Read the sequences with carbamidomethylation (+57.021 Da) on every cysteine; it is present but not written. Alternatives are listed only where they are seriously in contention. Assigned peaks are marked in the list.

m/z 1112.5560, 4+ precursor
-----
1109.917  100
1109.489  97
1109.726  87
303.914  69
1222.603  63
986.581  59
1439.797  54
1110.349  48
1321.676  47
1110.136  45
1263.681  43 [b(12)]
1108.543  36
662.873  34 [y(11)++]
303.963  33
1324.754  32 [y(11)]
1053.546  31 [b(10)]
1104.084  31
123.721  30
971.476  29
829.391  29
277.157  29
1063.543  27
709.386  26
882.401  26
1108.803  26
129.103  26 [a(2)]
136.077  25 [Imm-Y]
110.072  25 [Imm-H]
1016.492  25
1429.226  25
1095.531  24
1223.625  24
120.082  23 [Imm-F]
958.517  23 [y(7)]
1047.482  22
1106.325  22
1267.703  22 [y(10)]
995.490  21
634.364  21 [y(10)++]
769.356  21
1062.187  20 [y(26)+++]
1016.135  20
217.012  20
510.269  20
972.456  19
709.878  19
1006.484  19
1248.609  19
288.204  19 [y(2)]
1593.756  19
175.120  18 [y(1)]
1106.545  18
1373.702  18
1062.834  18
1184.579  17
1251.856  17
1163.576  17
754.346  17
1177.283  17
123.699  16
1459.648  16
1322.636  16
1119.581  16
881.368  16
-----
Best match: GVSSPDHIFLPIPNWEYKENPETEEDVGPIVQHIYELR (tentative)
Precursor neutral mass: 4446.195 Da

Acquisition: The sample comes from Mus musculus. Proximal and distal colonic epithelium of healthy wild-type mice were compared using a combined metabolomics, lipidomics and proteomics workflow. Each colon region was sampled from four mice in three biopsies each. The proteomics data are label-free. Enzyme used for proteolysis: trypsin. Fragmentation: HCD; instrument: Q Exactive HF-X.